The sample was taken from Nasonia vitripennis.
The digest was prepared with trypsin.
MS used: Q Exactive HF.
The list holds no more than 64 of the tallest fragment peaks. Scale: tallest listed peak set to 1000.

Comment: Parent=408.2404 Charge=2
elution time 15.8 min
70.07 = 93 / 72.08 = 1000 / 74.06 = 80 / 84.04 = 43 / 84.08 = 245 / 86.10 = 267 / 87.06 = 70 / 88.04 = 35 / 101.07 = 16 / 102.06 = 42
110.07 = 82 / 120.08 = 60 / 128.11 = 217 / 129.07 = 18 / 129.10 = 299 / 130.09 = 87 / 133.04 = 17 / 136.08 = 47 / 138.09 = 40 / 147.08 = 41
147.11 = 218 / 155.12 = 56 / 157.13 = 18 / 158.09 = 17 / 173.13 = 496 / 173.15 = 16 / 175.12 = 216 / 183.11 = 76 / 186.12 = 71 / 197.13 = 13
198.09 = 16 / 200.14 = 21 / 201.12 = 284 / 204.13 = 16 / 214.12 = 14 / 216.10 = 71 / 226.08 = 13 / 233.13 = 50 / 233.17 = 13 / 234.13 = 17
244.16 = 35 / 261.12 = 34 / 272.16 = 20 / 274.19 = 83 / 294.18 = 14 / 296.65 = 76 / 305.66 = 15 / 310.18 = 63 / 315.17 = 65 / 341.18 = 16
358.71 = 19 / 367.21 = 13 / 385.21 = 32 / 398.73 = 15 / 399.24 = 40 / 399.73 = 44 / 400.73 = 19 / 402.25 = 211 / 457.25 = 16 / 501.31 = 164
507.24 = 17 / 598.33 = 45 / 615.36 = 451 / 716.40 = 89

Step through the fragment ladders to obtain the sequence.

The neutral mass calculated from the precursor m/z 408.2404 and charge 2+ is 814.466 Da.

y ladder from the C-terminus, baseline water + proton = 19.018:
y1 175.12: +156.10 = R
y2 274.19: +99.07 = V
y3 402.25: +128.06 = Q
y4 501.31: +99.06 = V
y5 615.36: +114.05 = N
y6 716.40: +101.04 = T
Remainder from the last y ion to MH+: 99.07 = V

The b ladder begins at 1.007 (a proton) and is read from the N-terminus:
b2 201.12: +200.11 = a gap consistent with L/I + S, or T + V
b3 315.17: +114.05 = N

The matched peptide reads VTNVQVR and has a calculated mass of 814.466 Da.

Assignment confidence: 0.99
Peak annotations: 72.08 Imm-V | 74.06 Imm-T | 84.04 Imm-Q-NH3 | 87.06 Imm-N | 101.07 Imm-Q | 158.09 y1-NH3 | 173.13 a2 | 175.12 y1 | 183.11 b2-H2O | 186.12 internal-NV-CO | 198.09 internal-TN-H2O | 201.12 b2 | 214.12 internal-NV | 216.10 internal-TN | 274.19 y2 | 315.17 b3 | 358.71 y6++ | 385.21 y3-NH3 | 399.24 precursor-H2O++ | 402.25 y3 | 501.31 y4 | 598.33 y5-NH3 | 615.36 y5 | 716.40 y6